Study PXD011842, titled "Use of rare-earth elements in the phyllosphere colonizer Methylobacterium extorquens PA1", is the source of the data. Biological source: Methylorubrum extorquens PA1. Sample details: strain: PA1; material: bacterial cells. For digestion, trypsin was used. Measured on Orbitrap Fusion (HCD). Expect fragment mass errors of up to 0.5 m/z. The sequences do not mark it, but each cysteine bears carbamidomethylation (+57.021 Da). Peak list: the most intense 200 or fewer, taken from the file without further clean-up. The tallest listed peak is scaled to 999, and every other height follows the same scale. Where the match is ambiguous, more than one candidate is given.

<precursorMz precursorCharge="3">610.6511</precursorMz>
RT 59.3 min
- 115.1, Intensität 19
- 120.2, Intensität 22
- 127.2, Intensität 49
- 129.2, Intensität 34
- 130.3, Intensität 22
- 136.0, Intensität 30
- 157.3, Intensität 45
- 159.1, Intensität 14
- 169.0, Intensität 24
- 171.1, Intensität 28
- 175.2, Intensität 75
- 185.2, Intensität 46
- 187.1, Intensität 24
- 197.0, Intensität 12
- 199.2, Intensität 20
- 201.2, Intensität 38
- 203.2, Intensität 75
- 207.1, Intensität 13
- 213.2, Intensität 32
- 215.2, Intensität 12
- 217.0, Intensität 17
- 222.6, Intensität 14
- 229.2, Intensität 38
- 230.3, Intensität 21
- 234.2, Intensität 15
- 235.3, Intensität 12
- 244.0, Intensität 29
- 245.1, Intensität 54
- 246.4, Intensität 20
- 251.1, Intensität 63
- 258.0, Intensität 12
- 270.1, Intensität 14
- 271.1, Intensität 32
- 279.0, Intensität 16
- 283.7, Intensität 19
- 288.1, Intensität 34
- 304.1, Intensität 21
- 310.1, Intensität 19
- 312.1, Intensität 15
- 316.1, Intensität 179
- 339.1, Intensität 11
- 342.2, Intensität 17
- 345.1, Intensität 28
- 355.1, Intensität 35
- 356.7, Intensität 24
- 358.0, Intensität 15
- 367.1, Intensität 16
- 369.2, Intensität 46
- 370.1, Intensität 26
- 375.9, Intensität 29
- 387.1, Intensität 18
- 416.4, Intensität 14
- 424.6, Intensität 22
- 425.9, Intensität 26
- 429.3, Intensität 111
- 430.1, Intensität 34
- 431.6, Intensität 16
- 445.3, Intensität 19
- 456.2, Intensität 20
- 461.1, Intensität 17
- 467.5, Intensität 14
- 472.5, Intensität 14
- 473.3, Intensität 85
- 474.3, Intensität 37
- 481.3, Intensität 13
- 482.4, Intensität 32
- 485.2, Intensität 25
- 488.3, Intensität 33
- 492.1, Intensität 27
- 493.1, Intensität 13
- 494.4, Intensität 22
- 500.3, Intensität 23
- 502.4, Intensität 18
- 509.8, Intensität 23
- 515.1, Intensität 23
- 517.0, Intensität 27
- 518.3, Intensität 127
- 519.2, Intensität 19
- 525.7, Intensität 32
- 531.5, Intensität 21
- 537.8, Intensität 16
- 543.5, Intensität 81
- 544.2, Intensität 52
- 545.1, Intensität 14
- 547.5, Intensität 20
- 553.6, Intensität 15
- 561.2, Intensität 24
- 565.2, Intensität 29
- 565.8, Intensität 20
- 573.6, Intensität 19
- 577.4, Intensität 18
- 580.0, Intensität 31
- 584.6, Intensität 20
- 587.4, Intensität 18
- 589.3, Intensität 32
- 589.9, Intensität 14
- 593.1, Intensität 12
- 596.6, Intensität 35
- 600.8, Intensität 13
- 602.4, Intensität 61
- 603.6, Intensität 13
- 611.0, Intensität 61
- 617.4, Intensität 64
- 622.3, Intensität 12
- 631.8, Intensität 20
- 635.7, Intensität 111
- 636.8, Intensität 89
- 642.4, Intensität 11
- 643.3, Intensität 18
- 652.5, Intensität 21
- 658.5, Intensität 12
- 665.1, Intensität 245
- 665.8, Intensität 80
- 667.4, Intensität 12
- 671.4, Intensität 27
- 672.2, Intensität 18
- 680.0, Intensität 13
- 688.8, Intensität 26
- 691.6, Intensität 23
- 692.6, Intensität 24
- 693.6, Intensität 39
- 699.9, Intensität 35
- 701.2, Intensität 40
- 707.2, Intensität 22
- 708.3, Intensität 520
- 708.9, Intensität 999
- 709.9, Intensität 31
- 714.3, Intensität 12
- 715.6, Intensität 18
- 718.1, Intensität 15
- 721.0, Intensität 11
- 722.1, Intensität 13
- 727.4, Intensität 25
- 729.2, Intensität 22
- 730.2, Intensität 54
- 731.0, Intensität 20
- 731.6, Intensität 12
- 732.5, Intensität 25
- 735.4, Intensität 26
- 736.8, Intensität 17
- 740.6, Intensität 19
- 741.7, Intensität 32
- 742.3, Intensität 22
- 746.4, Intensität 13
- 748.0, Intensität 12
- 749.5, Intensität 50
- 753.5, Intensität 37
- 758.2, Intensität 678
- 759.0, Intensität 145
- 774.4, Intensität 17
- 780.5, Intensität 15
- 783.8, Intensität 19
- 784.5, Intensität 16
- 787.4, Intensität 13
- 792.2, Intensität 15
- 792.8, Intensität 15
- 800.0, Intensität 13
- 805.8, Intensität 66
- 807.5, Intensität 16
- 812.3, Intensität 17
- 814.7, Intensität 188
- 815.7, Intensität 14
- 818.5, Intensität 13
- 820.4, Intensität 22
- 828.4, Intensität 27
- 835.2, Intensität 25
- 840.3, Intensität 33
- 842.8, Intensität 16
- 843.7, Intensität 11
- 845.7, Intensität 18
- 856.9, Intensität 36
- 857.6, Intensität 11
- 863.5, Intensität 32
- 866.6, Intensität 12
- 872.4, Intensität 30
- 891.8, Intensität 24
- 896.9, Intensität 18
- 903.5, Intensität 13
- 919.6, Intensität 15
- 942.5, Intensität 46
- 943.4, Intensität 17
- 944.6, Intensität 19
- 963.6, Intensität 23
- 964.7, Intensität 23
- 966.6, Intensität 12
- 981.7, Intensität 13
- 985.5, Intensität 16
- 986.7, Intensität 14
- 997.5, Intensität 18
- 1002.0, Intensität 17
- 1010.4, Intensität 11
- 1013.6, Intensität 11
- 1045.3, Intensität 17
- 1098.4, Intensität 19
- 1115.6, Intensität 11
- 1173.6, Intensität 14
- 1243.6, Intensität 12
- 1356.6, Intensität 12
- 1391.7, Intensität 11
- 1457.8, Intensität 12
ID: SDLVSGADLDRVEGQIR
Probability correct: 99%
Theoretical neutral mass: 1828.9279 Da | Cleavages seen: 8 of 16 | Neutral mass: 1828.931 Da | Order not fixed by the main ion series: S1-D2, V4-S5, G6-D8, L9-D10, R11-V12, G14-I16
Marked peaks:
| m/z | ion |
|---|---|
| 203.2 | b2 |
| 316.1 | b3 |
| 429.3 | y7(2+) |
| 473.3 | y4 |
| 543.5 | y9(2+) |
| 602.4 | y5 |
| 603.6 | y5 iso1 |
| 665.1 | y12(2+) |
| 708.3 | y13(2+) or b14(2+) |
| 727.4 | b8-18 |
| 758.2 | y14(2+) |
| 814.7 | y15(2+) |
| 828.4 | b16(2+) |